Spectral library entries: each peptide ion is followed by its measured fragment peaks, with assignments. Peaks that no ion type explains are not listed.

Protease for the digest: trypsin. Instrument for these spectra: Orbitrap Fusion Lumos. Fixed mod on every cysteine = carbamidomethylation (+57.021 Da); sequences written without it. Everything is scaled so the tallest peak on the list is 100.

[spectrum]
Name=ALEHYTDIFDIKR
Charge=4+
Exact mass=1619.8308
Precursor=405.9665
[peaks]
(136.075) 56 <imm Y>
(157.132) 49 <a2>
(158.091) 8 <y1-NH3>
(175.118) 57 <y1>
(208.651) 30 <y3^2+>
(249.097) 34 <internal EH-H2O>
(263.101) 7 <internal FD>
(267.107) 27 <internal EH>
(273.133) 10 <internal HY-CO>
(286.186) 9 <y2-NH3>
(301.128) 14 <internal HY>
(303.212) 45 <y2>
(339.699) 18 <y5^2+>
(380.144) 7 <internal YTD>
(380.191) 14 <internal LEH>
(412.160) 9 <internal EHY-H2O>
(416.297) 55 <y3>
(430.171) 11 <internal EHY>
(513.314) 7 <y4-H2O>
(517.203) 20 <internal HYTD>
(531.324) 100 <y4>
(678.392) 78 <y5>
(791.477) 12 <y6>
(830.371) 9 <b7>
(906.500) 17 <y7>
(1007.551) 15 <y8>
How sure: 99%

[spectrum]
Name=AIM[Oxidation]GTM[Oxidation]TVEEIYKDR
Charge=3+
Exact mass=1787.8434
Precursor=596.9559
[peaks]
(157.134) 100 <a2>
(175.119) 43 <y1>
(185.129) 38 <b2>
(205.065) 15 <internal M[Oxidation]G>
(418.244) 16 <y3>
(581.306) 47 <y4>
(650.319) 12 <y10^2+>
(694.390) 26 <y5>
(697.350) 17 <y12-CH4SO^2+>
(729.353) 24 <y12^2+>
(770.872) 23 <y13-CH4SO^2+>
(771.375) 30 <y13-CH4SO^2+ M+1>
(802.869) 17 <y13^2+>
(823.433) 35 <y6>
(952.476) 85 <y7>
(1051.543) 31 <y8>
(1152.598) 40 <y9>
How sure: 99%

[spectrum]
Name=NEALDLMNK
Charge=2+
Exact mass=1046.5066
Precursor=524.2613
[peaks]
(102.055) 36 <imm E>
(129.102) 100 <y1-H2O>
(130.086) 23 <y1-NH3>
(147.113) 46 <y1>
(216.098) 68 <a2>
(226.083) 37 <b2-H2O>
(244.093) 72 <b2>
(244.130) 21 <y2-NH3>
(261.156) 58 <y2>
(300.156) 22 <internal ALD>
(315.131) 38 <b3>
(392.198) 40 <y3>
(505.281) 45 <y4>
(620.309) 60 <y5>
(733.392) 59 <y6>
(804.432) 89 <y7>
How sure: 99%

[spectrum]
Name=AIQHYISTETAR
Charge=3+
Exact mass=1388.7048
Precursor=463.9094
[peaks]
(136.076) 58 <imm Y>
(157.134) 90 <a2>
(175.119) 63 <y1>
(185.128) 20 <b2>
(347.204) 55 <y3>
(429.187) 20 <internal QHY>
(450.246) 18 <b4>
(476.244) 61 <y4>
(577.293) 45 <y5>
(594.291) 23 <y10-H2O^2+>
(613.305) 33 <b5>
(664.325) 100 <y6>
(777.406) 34 <y7>
(940.470) 51 <y8>
How sure: 99%

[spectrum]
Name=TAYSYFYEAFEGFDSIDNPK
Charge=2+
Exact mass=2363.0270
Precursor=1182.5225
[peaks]
(173.093) 42 <b2>
(223.108) 39 <internal YS-CO>
(226.156) 28 <y2-H2O>
(244.165) 100 <y2>
(251.103) 30 <internal YS>
(283.144) 37 <internal YF-CO>
(311.139) 45 <internal YF>
(334.139) 35 <internal FEG>
(336.155) 30 <b3>
(358.208) 76 <y3>
(364.153) 28 <internal YEA>
(405.178) 71 <b4-H2O>
(423.188) 34 <b4>
(455.226) 32 <y4-H2O>
(673.351) 81 <y6>
(788.378) 32 <y7>
(992.474) 82 <y9>
(1121.517) 39 <y10>
(1268.569) 45 <y11>
(1468.663) 33 <y13>
How sure: 99%